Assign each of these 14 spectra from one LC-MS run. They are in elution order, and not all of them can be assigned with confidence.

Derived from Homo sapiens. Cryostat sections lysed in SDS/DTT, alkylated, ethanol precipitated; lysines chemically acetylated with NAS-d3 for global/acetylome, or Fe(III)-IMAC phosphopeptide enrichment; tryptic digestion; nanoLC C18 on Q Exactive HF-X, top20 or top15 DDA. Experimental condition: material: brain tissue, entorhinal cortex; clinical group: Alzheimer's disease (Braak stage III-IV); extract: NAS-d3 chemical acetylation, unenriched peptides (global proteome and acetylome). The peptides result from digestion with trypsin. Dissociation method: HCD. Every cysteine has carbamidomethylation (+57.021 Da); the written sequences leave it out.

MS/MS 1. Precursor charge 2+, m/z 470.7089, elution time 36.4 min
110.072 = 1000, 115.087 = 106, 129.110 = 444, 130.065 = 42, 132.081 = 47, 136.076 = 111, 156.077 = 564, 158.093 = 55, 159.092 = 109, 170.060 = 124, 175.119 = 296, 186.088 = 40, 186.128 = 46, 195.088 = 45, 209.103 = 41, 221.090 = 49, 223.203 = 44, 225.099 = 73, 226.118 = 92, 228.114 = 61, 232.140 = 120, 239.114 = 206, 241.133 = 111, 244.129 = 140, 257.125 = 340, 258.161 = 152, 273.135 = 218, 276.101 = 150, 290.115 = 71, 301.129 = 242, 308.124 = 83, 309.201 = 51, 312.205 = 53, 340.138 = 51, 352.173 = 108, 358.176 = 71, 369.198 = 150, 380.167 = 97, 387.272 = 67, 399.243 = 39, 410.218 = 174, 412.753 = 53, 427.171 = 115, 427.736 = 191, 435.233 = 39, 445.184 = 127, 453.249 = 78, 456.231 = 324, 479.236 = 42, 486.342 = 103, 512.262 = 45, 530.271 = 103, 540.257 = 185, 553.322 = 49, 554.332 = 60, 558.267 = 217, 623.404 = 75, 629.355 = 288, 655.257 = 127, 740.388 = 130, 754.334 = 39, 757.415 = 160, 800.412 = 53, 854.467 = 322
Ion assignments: 276.10 (y2 +PC), 655.26 (y6), 754.33 (y7 +V), 258.16 (a2), 110.07 (imm(H)), 159.09 (imm(W))
Best hit: WVGGQHPC (confidence 55%)

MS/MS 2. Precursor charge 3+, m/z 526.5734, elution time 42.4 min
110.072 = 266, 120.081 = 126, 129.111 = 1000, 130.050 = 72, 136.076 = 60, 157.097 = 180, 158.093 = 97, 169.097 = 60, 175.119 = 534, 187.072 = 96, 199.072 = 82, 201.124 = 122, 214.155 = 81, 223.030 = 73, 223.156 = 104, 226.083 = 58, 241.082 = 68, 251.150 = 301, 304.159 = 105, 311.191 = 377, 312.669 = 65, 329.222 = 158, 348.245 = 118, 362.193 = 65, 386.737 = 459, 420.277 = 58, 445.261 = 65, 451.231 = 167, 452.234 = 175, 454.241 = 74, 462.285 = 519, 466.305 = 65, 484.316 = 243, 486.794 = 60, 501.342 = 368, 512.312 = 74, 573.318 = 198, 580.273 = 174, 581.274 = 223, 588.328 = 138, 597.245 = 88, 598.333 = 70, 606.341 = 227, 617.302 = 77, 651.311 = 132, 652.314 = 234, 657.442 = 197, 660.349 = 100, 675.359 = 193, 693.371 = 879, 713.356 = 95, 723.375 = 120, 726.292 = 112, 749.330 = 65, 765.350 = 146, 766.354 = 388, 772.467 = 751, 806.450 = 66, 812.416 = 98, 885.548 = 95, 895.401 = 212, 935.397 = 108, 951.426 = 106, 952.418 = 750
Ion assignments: 454.24 (y4), 723.38 (y7 +PAT), 362.19 (y7++), 251.15 (b2 +IH), 597.25 (b5 +EGC), 726.29 (b6 +E), 223.16 (a2), 110.07 (imm(H))
Best hit: IHEGCEEPATHNAL (confidence 65%)

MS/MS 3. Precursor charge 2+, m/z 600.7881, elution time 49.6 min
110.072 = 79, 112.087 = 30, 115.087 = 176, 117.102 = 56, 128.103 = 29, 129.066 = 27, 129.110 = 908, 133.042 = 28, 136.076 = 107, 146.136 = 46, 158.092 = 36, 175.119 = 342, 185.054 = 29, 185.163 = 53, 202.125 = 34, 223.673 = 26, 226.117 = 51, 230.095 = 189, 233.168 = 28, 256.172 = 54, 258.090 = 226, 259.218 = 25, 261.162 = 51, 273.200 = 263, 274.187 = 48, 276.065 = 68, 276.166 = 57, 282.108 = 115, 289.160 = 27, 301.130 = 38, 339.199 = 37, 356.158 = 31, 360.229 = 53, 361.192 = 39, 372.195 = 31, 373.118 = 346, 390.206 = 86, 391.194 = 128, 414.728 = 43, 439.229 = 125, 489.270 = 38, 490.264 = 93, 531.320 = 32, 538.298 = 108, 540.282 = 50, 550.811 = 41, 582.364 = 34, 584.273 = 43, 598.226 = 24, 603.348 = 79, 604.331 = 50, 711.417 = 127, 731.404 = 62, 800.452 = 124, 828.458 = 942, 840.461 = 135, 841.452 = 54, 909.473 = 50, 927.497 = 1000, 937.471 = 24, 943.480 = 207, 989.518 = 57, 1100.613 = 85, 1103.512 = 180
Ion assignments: 175.12 (y1 +R), 391.19 (y3 +SE), 490.26 (y4 +V), 603.35 (y5 +L), 731.40 (y6 +Q), 828.46 (y7 +P), 414.73 (y7++), 943.48 (y8 +D), 1103.51 (y9 +C), 258.09 (b2 +PC), 373.12 (b3 +D), 598.23 (b5 +PQ), 158.09 (y1-NH3), 230.10 (a2), 112.09 (imm(R-NH3)), 133.04 (imm(C(cam)))
Best hit: PCDPQLVSER (confidence 99%)

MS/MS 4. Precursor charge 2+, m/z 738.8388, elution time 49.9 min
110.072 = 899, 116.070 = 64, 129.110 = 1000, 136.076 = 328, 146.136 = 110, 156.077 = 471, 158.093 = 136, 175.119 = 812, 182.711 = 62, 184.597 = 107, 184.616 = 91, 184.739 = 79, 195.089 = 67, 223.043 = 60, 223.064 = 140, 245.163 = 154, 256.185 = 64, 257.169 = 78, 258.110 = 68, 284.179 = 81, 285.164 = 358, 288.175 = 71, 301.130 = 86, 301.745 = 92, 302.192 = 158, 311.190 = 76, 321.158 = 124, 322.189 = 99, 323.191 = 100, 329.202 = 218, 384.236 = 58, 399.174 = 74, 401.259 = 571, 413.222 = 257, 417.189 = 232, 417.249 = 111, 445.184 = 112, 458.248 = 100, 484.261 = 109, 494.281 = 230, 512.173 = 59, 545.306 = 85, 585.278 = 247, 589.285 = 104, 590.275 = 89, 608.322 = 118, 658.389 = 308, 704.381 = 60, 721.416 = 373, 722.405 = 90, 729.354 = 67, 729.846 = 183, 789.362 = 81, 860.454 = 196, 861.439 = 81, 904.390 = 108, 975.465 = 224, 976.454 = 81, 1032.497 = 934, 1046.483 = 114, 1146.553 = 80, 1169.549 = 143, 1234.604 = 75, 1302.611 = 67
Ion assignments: 175.12 (y1 +R), 417.25 (y3 +LE), 545.31 (y4 +Q), 658.39 (y5 +L), 860.45 (y7 +SD), 975.47 (y8 +D), 1032.50 (y9 +G), 1169.55 (y10 +H), 585.28 (y10++), 445.18 (b4), 158.09 (y1-NH3), 417.19 (a4), 729.85 (parent-H2O++), 110.07 (imm(H)), 136.08 (imm(Y))
Best hit: GSYHGDSDLQLER (confidence 99%)

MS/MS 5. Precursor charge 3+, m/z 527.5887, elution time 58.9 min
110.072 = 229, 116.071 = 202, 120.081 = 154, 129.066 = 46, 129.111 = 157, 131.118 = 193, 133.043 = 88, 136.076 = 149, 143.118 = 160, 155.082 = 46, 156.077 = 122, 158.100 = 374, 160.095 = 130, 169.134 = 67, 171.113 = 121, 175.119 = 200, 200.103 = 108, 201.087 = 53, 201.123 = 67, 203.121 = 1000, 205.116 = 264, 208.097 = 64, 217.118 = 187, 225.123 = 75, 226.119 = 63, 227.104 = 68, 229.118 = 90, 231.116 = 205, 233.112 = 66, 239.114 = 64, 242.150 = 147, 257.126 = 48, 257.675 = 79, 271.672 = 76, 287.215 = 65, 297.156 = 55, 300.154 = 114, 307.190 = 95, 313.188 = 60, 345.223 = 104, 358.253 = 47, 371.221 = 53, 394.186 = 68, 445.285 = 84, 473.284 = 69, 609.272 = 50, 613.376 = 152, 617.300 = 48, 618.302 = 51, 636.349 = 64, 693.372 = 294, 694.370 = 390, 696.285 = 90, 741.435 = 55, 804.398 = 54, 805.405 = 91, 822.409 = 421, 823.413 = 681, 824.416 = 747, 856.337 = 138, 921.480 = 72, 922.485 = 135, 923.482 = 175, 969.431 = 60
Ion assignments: 156.08 (y1 +H), 257.13 (y2 +T), 129.07 (y2++), 394.19 (y3 +H), 609.27 (y5 +SQ), 856.34 (y7 +CS), 969.43 (y8 +L), 242.15 (b2 +LQ), 313.19 (b3 +A), 239.11 (y2-H2O), 225.12 (b2-NH3), 110.07 (imm(H)), 133.04 (imm(C(cam)))
Best hit: LQAVEALCSSQHTH (confidence 90%)

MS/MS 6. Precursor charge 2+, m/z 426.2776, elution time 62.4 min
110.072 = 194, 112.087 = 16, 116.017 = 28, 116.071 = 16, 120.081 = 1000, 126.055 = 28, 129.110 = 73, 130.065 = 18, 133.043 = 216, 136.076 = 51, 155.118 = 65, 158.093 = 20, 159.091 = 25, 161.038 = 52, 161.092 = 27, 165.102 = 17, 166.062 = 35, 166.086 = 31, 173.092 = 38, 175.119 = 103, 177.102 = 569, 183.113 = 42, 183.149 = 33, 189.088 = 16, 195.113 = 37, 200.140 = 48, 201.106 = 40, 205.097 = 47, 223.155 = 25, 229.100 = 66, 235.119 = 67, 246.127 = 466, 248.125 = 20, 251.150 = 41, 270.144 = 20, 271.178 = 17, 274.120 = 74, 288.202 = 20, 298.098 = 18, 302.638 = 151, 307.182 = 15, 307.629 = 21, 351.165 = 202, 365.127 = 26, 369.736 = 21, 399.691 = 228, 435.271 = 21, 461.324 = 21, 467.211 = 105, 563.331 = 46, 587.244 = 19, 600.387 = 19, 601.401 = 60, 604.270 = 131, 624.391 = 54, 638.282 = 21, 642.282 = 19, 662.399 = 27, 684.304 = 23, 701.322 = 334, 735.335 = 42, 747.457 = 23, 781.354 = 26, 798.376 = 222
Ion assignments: nothing assigned
Best hit: not identified

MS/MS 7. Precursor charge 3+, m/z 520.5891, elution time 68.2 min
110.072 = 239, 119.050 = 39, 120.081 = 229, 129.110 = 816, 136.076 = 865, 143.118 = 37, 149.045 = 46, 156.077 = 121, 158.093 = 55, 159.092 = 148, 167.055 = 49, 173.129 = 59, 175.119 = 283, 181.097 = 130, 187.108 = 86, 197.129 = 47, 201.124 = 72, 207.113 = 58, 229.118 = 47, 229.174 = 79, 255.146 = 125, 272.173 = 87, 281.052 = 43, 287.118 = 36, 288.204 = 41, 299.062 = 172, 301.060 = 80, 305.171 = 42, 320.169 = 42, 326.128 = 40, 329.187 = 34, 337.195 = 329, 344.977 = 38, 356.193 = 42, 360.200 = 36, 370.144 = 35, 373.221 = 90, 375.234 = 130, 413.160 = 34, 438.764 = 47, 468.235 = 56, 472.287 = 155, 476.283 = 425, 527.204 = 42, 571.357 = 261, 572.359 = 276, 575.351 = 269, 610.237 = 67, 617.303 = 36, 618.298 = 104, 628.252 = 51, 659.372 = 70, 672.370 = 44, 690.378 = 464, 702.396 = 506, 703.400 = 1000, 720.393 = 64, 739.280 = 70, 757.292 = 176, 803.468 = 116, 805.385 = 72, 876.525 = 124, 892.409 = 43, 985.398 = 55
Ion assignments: 175.12 (y1 +R), 288.20 (y2 +L), 375.23 (y3 +S), 476.28 (y4 +T), 575.35 (y5 +V), 690.38 (y6 +D), 803.47 (y7 +I), 326.13 (b3 +MGH), 413.16 (b4 +S), 527.20 (b5 +N), 628.25 (b6 +T), 757.29 (b7 +E), 985.40 (b9 +ID), 158.09 (y1-NH3), 672.37 (y6-H2O), 610.24 (b6-H2O), 739.28 (b7-H2O), 370.14 (b7-H2O++), 110.07 (imm(H))
Best hit: MGHSNTEIDVTSLR (confidence 99%)

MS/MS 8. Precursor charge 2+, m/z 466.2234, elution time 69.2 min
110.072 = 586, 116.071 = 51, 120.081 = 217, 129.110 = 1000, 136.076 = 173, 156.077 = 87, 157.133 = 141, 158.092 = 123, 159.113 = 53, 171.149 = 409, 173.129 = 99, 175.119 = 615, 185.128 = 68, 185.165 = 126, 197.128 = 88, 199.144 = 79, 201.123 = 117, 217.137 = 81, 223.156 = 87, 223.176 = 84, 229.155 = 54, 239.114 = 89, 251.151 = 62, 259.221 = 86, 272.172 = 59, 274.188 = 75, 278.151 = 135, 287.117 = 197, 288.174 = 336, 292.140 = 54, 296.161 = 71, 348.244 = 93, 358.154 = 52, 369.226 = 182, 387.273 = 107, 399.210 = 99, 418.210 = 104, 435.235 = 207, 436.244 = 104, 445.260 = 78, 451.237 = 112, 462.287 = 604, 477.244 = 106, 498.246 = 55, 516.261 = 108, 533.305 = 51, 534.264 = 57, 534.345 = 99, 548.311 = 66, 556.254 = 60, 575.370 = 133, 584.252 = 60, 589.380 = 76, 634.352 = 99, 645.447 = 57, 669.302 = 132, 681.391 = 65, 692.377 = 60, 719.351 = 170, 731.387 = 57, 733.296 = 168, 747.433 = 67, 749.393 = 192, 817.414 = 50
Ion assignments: 287.12 (y2 +HM), 358.15 (y3 +A), 733.30 (y6 +DLM[Oxidation]), 199.14 (b2 +VV), 669.30 (y6-CH4SO), 296.16 (b3-H2O), 171.15 (a2), 110.07 (imm(H))
Best hit: VVDLM[Oxidation]AHM (confidence 25%)

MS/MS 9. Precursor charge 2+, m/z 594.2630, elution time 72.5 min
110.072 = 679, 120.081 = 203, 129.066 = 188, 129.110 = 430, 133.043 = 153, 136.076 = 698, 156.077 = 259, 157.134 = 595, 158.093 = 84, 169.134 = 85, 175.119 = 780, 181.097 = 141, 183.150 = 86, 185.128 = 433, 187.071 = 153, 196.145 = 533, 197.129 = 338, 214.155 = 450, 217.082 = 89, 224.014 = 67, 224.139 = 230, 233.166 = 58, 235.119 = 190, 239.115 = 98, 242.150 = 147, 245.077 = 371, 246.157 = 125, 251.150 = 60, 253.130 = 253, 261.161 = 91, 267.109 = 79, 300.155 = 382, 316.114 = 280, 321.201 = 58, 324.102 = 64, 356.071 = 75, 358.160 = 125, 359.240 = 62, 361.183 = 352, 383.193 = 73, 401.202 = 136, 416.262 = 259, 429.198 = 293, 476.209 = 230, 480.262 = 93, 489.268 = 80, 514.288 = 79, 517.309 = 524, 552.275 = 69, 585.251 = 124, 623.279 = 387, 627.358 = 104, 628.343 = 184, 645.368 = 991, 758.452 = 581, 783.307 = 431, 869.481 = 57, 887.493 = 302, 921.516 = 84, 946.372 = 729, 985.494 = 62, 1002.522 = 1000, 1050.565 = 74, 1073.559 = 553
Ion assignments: 175.12 (y1 +R), 361.18 (y3 +AD), 476.21 (y4 +D), 623.28 (y5 +F), 783.31 (y6 +C), 946.37 (y7 +Y), 242.15 (b2 +QI), 158.09 (y1-NH3), 224.14 (b2-H2O), 214.16 (a2), 585.25 (parent-H2O++), 120.08 (imm(F)), 133.04 (imm(C(cam))), 136.08 (imm(Y))
Best hit: QIYCFDADR (confidence 99%)

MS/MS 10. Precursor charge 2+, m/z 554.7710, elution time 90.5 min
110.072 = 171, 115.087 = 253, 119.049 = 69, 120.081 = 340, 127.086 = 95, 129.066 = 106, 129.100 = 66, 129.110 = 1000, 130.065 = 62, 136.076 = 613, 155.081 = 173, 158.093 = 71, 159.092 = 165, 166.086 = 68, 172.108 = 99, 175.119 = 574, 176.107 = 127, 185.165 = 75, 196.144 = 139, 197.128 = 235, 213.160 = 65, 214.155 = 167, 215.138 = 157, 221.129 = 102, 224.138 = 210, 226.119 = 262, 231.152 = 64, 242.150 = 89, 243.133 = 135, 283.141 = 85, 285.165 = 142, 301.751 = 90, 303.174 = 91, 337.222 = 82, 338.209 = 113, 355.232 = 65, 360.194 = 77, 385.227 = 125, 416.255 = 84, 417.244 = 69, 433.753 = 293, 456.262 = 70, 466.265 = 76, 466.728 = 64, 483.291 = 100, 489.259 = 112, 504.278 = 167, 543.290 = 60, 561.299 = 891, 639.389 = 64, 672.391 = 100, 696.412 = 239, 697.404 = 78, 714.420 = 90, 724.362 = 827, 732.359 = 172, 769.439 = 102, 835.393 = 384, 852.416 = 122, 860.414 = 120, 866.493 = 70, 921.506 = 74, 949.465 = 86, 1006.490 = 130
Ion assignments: 175.12 (y1 +R), 489.26 (y4 +AGW), 732.36 (y6 +GW), 860.41 (y7 +Q), 158.09 (y1-NH3), 221.13 (a2), 120.08 (imm(F)), 159.09 (imm(W))
Best hit: FTQGWAGWR (confidence 75%)

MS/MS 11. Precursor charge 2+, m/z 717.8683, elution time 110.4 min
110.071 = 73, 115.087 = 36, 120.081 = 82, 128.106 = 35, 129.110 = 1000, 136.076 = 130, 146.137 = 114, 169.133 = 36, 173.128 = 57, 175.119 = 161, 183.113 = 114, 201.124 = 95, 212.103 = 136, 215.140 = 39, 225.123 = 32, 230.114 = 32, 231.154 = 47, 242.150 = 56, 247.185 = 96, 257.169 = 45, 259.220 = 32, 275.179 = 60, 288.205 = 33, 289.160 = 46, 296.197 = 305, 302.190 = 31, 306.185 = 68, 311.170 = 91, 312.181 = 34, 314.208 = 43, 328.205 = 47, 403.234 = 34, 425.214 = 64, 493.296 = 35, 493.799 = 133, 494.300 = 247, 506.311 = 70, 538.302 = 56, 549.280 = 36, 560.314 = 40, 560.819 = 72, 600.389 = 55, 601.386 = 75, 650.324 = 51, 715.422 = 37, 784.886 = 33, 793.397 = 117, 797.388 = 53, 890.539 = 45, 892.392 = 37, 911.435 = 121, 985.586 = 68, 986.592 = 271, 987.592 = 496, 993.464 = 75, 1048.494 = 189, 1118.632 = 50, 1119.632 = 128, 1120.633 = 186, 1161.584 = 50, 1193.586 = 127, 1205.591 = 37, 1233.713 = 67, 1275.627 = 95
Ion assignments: 175.12 (y1 +R), 288.21 (y2 +L), 993.46 (y8), 1193.59 (y10 +SL), 242.15 (b2 +LQ), 225.12 (b2-NH3), 311.17 (b3-H2O)
Best hit: LQSLTCDLESLR (confidence 55%)

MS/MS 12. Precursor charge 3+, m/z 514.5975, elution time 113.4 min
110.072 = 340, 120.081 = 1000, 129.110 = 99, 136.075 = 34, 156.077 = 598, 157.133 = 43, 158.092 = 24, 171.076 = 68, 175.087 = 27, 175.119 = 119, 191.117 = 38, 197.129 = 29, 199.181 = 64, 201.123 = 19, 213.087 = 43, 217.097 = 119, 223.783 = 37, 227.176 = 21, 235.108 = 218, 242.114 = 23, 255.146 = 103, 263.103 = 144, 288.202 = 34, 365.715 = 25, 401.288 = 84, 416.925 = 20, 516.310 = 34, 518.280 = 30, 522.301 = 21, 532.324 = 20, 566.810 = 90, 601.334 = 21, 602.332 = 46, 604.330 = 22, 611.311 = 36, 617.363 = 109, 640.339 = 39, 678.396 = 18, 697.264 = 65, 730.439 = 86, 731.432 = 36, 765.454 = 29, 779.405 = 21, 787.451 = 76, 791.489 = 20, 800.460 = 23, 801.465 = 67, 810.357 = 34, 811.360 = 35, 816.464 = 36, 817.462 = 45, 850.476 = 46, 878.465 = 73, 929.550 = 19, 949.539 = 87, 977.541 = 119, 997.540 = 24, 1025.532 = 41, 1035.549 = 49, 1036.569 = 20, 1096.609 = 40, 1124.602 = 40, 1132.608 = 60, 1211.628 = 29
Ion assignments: 156.08 (y1 +H), 255.15 (y2 +V), 522.30 (y5 +PAV), 678.40 (y6 +R), 791.49 (y7 +L), 1035.55 (y9 +DE), 518.28 (y9++), 1132.61 (y10 +P), 566.81 (y10++), 640.34 (y11++ +F), 263.10 (b2 +FD), 235.11 (a2), 213.09 (int(PD)), 611.31 (int(PDELR)), 110.07 (imm(H)), 120.08 (imm(F))
Best hit: FDFPDELRPAVVH (confidence 99%)

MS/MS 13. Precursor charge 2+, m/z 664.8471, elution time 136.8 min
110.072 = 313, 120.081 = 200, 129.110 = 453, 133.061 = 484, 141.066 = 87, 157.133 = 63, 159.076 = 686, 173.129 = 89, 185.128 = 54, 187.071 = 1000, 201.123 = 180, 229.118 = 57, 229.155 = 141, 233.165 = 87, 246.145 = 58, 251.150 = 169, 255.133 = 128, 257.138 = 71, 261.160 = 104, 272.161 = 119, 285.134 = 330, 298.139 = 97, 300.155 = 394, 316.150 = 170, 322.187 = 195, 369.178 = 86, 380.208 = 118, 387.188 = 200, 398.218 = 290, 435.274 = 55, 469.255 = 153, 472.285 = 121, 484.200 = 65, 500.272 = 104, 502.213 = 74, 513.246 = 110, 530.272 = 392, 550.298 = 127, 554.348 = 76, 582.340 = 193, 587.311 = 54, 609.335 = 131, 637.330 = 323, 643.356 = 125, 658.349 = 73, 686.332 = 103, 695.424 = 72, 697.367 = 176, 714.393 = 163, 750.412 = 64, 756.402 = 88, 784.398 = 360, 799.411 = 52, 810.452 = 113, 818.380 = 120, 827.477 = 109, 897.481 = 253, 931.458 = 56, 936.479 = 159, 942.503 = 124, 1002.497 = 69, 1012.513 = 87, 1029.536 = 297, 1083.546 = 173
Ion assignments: 133.06 (y1 +N), 246.15 (y2 +L), 530.27 (y4 +HF), 643.36 (y5 +L), 714.39 (y6 +A), 827.48 (y7 +L), 942.50 (y8 +D), 1029.54 (y9 +S), 187.07 (b2 +DA), 300.16 (b3 +L), 387.19 (b4 +S), 502.21 (b5 +D), 686.33 (b7 +LA), 799.41 (b8 +L), 936.48 (b9 +H), 1083.55 (b10 +F), 229.12 (y2-NH3), 513.25 (y4-NH3), 697.37 (y6-NH3), 810.45 (y7-NH3), 1012.51 (y9-NH3), 369.18 (b4-H2O), 484.20 (b5-H2O), 159.08 (a2), 272.16 (a3), 157.13 (int(AL-CO)), 173.13 (int(LS-CO)), 185.13 (int(AL)), 201.12 (int(LS)), 233.17 (int(FL-CO)), 251.15 (int(LH)), 257.14 (int(HF-CO)), 261.16 (int(FL)), 285.13 (int(HF)), 298.14 (int(LSD-H2O)), 316.15 (int(LSD)), 322.19 (int(ALH)), 398.22 (int(LHF)), 435.27 (int(LALH)), 469.26 (int(ALHF)), 110.07 (imm(H)), 120.08 (imm(F))
Best hit: DALSDLALHFLN (confidence 99%)

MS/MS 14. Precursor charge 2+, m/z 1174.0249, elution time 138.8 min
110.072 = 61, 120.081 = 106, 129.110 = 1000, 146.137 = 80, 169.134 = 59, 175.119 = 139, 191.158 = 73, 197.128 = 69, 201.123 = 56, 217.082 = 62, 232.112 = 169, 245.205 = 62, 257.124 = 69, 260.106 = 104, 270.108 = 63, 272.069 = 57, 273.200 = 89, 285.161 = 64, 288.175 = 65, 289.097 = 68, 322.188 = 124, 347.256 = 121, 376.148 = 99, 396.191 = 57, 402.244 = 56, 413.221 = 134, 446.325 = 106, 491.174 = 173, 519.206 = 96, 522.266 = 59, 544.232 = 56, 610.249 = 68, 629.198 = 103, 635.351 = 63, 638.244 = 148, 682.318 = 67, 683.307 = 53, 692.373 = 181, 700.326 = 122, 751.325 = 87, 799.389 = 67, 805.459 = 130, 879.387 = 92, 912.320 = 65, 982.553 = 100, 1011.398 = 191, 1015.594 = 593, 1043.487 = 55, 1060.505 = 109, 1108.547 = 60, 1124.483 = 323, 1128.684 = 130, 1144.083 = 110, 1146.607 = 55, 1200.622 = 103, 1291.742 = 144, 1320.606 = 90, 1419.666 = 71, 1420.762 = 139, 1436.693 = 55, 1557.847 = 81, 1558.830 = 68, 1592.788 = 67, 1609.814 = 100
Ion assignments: 217.08 (b2 +DT), 544.23 (b5 +AQQ), 700.33 (b7 +GV), 799.39 (b8 +V), 1060.51 (b10 +NF), 1320.61 (b12 +PY), 519.21 (y4-H2O), 270.11 (b3-H2O), 682.32 (b7-H2O), 683.31 (b7-NH3), 1043.49 (b10-NH3), 120.08 (imm(F))
Best hit: DTAQQGVVNFPYDDFIQCVM (confidence 85%)